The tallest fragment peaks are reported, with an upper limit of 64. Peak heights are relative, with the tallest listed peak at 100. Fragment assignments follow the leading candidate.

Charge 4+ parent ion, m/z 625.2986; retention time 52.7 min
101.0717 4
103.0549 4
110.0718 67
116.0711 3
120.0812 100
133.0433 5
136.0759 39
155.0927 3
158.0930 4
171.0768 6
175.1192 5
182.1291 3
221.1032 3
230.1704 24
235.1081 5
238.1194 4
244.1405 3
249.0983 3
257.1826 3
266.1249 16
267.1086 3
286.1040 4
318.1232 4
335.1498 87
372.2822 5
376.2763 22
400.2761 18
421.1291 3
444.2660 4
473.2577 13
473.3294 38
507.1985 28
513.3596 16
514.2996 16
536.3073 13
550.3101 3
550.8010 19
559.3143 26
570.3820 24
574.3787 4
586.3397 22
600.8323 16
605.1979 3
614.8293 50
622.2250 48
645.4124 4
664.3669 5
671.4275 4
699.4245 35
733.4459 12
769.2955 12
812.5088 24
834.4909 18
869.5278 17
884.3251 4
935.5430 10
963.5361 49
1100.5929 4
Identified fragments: 175.1192 y1 | 335.1498 y2 | 507.1985 y4 | 622.2250 y5 | 769.2955 y6 | 884.3251 y7 | 400.2761 b2 | 513.3596 b3 | 570.3820 b4 | 733.4459 b5 | 834.4909 b6 | 963.5361 b7 | 1100.5929 b8 | 550.8010 b8(2+) | 614.8293 b9(2+) | 664.3669 b10(2+) | 158.0930 y1-NH3 | 318.1232 y2-NH3 | 605.1979 y5-NH3 | 372.2822 a2 | 935.5430 a7 | 249.0983 internal EH-H2O | 266.1249 internal HQ | 267.1086 internal EH | 101.0717 Imm-Q | 110.0718 Imm-H | 120.0812 Imm-F | 133.0433 Imm-C(cam) | 136.0759 Imm-Y | 230.1704 whole tag
First choice: (tmt)-GILGYTEHQVVSTDFN(deam)GDC(cam)R
Match probability: 99%
Lower-ranked matches: -
Modifications: a TMT 6/10/11-plex tag on the N-terminus, deamidation on N16 and carbamidomethylation on C19 | Molecular formula: C104[13C]4H165N28[15N]O37S | Calculated mass: 2497.1746 Da | Mass error: -3.7 ppm | Matched intensity: 69% | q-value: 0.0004 | Organism: Danio rerio | Neutral mass: 2497.165 Da | Residues whose order the peaks leave open: G1-I2, V11-T13, G17-D18

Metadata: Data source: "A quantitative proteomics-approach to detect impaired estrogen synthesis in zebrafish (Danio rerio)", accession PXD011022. The sample was obtained from Danio rerio. Sample details: material: liver; time: 21 days exposure. The digestion used trypsin. Instrument | Q Exactive.